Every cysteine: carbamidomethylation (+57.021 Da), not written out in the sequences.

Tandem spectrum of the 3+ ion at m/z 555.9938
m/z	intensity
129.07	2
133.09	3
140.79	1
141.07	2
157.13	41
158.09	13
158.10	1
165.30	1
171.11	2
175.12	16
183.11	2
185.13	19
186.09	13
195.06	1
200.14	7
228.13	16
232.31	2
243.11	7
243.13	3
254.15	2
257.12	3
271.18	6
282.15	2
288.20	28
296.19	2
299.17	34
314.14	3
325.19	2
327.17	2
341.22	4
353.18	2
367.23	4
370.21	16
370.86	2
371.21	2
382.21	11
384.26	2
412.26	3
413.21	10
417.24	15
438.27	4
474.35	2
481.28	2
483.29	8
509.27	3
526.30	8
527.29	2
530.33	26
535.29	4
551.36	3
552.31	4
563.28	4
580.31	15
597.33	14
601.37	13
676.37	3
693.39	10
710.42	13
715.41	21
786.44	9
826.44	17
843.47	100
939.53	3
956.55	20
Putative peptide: ALNALNIIGANALELR (prob. 50%) / ALNALNLLGANALELR (prob. 50%)
These differ only by I and L, which have the same mass.
Neutral mass: 1664.960 Da
Peaks accounted for, assuming the first:
129.07	2	internal GA
133.09	3	unassigned
140.79	1	unassigned
141.07	2	unassigned
157.13	41	a2
158.09	13	y1-NH3
158.10	1	unassigned
165.30	1	unassigned
171.11	2	internal IG
175.12	16	y1
183.11	2	unassigned
185.13	19	b2
186.09	13	internal NA
195.06	1	unassigned
200.14	7	internal LN-CO
228.13	16	internal LN
232.31	2	unassigned
243.11	7	internal GAN
243.13	3	internal LE
254.15	2	unassigned
257.12	3	internal ANA
271.18	6	a3
282.15	2	b3-NH3
288.20	28	y2
296.19	2	unassigned
299.17	34	b3
314.14	3	internal GANA
325.19	2	unassigned
327.17	2	unassigned
341.22	4	internal LNI
353.18	2	b4-NH3
367.23	4	unassigned
370.21	16	b4
370.86	2	unassigned
371.21	2	b4+i
382.21	11	unassigned
384.26	2	unassigned
412.26	3	internal LNAL
413.21	10	internal NALN
417.24	15	y3
438.27	4	unassigned
474.35	2	unassigned
481.28	2	unassigned
483.29	8	b5
509.27	3	unassigned
526.30	8	unassigned
527.29	2	unassigned
530.33	26	y4
535.29	4	unassigned
551.36	3	unassigned
552.31	4	unassigned
563.28	4	unassigned
580.31	15	b6-NH3
597.33	14	b6
601.37	13	y5
676.37	3	unassigned
693.39	10	b7-NH3
710.42	13	b7
715.41	21	y6
786.44	9	y7
826.44	17	y8-NH3
843.47	100	y8
939.53	3	y9-NH3
956.55	20	y9

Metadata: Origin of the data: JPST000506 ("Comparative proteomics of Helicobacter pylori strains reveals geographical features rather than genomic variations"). For digestion, trypsin was used.